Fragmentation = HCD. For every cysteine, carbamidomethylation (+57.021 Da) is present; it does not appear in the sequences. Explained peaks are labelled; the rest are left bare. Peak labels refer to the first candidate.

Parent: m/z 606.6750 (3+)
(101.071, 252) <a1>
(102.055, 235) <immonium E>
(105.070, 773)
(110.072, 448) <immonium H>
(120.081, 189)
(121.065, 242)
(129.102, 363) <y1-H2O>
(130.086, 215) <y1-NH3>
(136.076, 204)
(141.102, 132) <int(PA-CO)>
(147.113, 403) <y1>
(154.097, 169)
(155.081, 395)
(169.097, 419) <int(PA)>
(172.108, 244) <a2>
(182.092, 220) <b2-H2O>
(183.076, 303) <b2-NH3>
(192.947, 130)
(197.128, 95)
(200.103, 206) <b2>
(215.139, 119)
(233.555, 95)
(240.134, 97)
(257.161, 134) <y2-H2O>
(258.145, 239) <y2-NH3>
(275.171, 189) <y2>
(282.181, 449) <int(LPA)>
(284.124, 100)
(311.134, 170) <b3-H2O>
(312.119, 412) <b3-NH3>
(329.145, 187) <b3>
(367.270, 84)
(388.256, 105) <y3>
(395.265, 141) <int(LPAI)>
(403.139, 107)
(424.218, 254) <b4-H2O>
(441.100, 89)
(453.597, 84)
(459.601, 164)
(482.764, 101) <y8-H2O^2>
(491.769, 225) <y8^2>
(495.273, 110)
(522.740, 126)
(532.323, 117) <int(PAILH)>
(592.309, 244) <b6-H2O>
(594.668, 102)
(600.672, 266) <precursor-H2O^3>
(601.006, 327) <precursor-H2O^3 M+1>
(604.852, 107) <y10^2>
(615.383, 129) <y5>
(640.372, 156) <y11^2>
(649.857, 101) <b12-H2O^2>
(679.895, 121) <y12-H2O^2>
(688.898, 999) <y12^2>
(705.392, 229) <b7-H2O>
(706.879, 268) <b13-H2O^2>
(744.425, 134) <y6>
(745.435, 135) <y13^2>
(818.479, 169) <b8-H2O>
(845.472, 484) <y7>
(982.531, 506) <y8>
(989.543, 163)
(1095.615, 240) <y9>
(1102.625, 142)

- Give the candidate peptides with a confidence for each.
  QAELPAILHTELNLQK
Confidence: 99%
Next best: none in contention

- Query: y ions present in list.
  y1, y2, y3, y5, y6, y7, y8, y9, y10, y11, y12 and y13.

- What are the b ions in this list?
  b2 and b3.

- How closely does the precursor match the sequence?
  m/z (calc) = 606.6755; error = -0.8 ppm.